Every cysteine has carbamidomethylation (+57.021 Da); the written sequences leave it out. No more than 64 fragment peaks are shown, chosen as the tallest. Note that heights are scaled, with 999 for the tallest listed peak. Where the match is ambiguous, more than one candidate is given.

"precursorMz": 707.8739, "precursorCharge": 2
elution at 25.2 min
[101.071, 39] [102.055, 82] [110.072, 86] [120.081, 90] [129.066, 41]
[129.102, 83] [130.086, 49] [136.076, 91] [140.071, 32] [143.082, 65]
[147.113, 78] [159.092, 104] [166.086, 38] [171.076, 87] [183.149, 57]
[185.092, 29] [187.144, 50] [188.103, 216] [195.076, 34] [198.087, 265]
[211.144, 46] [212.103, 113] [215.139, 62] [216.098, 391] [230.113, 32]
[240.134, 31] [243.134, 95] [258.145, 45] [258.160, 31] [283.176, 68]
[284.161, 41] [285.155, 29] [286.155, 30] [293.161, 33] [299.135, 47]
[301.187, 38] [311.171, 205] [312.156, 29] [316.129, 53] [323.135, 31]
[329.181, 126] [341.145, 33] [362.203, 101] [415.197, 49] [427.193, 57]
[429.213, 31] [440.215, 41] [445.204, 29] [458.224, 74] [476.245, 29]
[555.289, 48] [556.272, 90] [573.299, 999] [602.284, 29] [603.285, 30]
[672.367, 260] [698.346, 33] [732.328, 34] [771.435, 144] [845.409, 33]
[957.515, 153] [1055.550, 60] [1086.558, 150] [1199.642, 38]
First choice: NTIEWVVPNSQK - confident
Mods: none | Formula: C63H99N17O20 | Error: +5.7 ppm | Bond coverage: 9 of 11 | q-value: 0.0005 | Species: Acetivibrio thermocellus | Neutral mass: 1413.733 Da
Ions assigned:
y5: 573.299
b2: 216.098
b2-18: 198.087
y6: 672.367
a2: 188.103
b3-18: 311.171
y8: 957.515
y9: 1086.558
y7: 771.435
b3: 329.181
int PN: 212.103
W immonium: 159.092
y3: 362.203
int IE: 243.134
y5-17: 556.272
y1-18: 129.102
E immonium: 102.055
y1: 147.113
b4: 458.224
int TI: 215.139
int PNSQ: 427.193
int EW: 316.129
int TI-28: 187.144
int EWV: 415.197
y1-17: 130.086
y5-18: 555.289
int PNS: 299.135
y2-17: 258.145
b4-18: 440.215
Q immonium: 101.071
y10: 1199.642
a3: 301.187
int WV-28: 258.160
int IEW: 429.213
int WV: 286.155
b3-17: 312.156
y4: 476.245

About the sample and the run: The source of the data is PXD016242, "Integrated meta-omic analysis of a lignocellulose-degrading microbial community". Conditions of this sample: organism: SEM1b microbial consortium (Ruminiclostridium thermocellum, Coprothermobacter proteolyticus, Methanothermobacter thermautotrophicus and others); material: cells from culture; medium: spruce cellulose medium; time: 13 h. Peptides were produced with trypsin as the protease. Measured on Q Exactive (HCD).